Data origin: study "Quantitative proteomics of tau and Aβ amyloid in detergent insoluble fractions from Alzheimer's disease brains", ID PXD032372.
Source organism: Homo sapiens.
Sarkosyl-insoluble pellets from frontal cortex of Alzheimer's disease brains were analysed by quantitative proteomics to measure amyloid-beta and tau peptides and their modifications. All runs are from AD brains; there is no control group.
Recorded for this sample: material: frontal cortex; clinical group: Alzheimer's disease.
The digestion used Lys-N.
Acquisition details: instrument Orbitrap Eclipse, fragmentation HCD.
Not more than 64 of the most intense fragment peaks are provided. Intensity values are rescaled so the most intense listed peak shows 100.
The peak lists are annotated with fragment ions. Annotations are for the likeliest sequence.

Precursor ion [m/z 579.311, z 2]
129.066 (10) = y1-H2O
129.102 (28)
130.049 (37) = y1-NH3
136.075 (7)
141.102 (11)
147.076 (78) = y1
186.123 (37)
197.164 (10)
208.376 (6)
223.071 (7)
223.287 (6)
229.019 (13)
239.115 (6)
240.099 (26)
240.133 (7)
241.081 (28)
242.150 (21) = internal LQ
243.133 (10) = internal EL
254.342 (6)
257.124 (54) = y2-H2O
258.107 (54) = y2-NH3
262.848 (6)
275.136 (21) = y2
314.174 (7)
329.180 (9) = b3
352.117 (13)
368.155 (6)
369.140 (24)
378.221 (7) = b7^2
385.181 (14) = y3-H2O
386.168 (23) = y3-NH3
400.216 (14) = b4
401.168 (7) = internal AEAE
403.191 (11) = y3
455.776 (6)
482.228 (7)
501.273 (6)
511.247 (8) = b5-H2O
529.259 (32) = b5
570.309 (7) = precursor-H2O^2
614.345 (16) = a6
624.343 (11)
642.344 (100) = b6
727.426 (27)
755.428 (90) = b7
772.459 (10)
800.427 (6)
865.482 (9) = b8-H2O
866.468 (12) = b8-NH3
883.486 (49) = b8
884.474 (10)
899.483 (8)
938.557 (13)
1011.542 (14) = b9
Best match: KAEAELLQQQ
Confidence: very high
Elemental formula: C49H84N14O18; Calculated mass: 1156.6088 Da; Source protein: Plectin (PLEC, Q15149); Protein positions: 2463-2472; Neutral mass: 1156.607 Da; Order not shown by the fragments: K1-E3